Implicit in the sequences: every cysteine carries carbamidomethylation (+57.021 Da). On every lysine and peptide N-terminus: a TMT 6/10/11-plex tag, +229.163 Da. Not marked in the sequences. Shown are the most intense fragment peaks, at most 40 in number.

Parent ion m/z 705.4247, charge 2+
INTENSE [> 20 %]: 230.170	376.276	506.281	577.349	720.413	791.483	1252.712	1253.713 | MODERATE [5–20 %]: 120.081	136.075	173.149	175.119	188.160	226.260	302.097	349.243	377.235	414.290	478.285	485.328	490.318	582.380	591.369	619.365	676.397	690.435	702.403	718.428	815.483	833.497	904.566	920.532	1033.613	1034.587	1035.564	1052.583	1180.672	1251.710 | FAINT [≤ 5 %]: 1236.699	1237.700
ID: FEITLSNK (prob. 0.99)
Molecular formula: C59[13C]8H110N12[15N]2O18 | Monoisotopic mass: 1408.8332 Da | Mass error: +1.2 ppm | Explained intensity: 69% | Protein match: Ras GTPase-activating protein 1 (RASA1, P20936) | Location: 654-661 | Taxon: Homo sapiens | Precursor neutral mass: 1408.835 Da
Matched peaks:
120.081  imm. F
230.170  whole tag
349.243  a1
376.276  y1
377.235  b1
478.285  a2
490.318  y2
506.281  b2
577.349  y3
591.369  a3
619.365  b3
690.435  y4
702.403  b4-H2O
720.413  b4
791.483  y5
815.483  b5-H2O
833.497  b5
904.566  y6
920.532  b6
1033.613  y7

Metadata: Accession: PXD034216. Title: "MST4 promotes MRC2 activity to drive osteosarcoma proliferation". Biological source: Homo sapiens. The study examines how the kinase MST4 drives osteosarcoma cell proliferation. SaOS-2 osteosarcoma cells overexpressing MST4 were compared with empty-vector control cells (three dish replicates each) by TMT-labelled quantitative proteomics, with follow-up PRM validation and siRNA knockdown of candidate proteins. Proteolysis: trypsin. The peptide ions were fragmented by HCD; the mass spectrometer was Orbitrap Fusion.